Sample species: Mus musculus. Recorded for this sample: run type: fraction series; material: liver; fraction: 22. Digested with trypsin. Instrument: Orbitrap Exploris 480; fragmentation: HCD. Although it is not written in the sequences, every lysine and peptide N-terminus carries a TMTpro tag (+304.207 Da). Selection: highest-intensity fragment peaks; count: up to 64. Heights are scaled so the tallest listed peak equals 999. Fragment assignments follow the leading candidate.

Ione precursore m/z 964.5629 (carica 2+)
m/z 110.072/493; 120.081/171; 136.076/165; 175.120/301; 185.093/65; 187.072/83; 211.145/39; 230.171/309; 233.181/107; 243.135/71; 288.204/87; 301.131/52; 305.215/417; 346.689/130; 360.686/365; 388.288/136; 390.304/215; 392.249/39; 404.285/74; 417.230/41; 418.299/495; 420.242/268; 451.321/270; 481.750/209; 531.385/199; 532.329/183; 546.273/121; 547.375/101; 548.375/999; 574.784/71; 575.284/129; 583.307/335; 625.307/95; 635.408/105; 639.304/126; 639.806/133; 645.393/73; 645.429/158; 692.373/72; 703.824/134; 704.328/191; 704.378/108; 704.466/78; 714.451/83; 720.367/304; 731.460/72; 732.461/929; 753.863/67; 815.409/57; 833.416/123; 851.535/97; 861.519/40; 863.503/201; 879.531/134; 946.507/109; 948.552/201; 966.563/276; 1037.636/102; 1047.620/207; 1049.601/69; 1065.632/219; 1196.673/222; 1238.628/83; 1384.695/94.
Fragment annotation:
120.081	imm. F
185.093	PS internal
305.215	intact tag
390.304	a1
418.299	b1
451.321	y1
531.385	b2
548.375	y2
635.408	y3
645.429	b3
704.466	a4
714.451	b4-H2O
732.461	b4
851.535	a5
861.519	b5-H2O
863.503	y5
879.531	b5
948.552	b6-H2O
966.563	b6
1037.636	a7
1047.620	b7-H2O
1049.601	y7
1065.632	b7
1196.673	b8
Suggested sequence: ILNSFSVMPSPK
Match probability: 99%
Mods: only the fixed ones
Chemical formula: C76[13C]14H148N16[15N]4O23S
Precursor error: +0.7 ppm
Intensity explained: 51%
Cleavages seen: 11 of 11
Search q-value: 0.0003
Protein: Tubulin beta-1 chain (Tubb1, A2AQ07)
Species: Mus musculus
Observed mass: 1927.111 Da